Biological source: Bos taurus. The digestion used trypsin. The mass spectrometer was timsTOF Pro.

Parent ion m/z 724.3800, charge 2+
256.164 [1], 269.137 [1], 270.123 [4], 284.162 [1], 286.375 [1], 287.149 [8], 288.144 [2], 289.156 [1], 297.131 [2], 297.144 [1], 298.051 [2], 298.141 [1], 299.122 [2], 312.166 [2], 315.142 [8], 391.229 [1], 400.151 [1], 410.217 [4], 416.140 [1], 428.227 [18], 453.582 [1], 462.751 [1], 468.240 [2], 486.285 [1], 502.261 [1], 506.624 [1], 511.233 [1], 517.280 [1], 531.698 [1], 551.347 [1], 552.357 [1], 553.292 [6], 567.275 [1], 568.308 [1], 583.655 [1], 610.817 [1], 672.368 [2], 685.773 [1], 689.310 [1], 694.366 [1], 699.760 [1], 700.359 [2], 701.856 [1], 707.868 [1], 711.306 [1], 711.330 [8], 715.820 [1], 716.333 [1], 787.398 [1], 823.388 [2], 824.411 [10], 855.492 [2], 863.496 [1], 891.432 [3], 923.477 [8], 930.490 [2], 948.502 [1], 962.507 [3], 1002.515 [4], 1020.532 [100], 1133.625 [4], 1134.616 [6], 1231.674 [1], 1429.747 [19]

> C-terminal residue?
Lysine (K)

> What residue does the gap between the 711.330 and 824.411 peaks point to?
The gap is 113.081, which matches leucine or isoleucine (L/I), residue mass 113.084.

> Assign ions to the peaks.
1020.532 [y9] | 428.227 [b3] | 824.411 [y7] | 315.142 [b2] | 287.149 [a2] | 923.477 [y8] | 711.330 [y6] | 553.292 [int. PVLQD] | 1002.515 [y9-H2O] | 410.217 [b3-H2O] | 1133.625 [y10] | 962.507 [b8-H2O] | 700.359 [int. PVLQDF] | 468.240 [y4] | 297.131 [b2-H2O] | 502.261 [y9-NH3(2+)]

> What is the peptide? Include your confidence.
QWIPVLQDFSSK (99%)

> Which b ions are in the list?
b2 and b3.